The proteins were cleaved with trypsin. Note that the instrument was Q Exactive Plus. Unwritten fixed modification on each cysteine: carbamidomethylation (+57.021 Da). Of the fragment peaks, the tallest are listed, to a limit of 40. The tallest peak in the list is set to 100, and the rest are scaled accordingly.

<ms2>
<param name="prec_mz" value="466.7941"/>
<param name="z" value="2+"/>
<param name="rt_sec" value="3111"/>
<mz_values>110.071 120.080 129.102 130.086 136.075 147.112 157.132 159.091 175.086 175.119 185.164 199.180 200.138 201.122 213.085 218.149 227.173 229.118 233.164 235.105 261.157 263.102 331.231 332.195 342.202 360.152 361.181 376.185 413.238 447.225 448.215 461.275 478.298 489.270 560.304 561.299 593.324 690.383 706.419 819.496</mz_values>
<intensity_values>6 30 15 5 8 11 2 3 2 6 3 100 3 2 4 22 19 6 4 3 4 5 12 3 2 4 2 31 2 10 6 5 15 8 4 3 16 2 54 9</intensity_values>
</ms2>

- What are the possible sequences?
    LIIDFLAK [very strong, 99%]

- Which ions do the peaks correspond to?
  120.08 -> immonium F | 129.10 -> y1-H2O | 130.09 -> y1-NH3 | 147.11 -> y1 | 199.18 -> a2 | 200.14 -> y2-H2O | 201.12 -> y2-NH3 | 218.15 -> y2 | 227.17 -> b2 | 229.12 -> int(ID) | 233.16 -> int(FL-CO) | 235.11 -> int(DF-CO) | 261.16 -> int(FL) | 263.10 -> int(DF) | 331.23 -> y3 | 332.20 -> int(FLA) | 342.20 -> int(IID) | 376.19 -> int(IDF) | 461.28 -> y4-NH3 | 478.30 -> y4 | 489.27 -> int(IIDF) | 593.32 -> y5 | 819.50 -> y7

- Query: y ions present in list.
  y1, y2, y3, y4, y5 and y7.

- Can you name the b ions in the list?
  b2.

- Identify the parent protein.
  GDSL esterase/lipase At4g01130 (At4g01130, Q9M153), residues 76 to 83 (other genes whose proteins hold it: 3).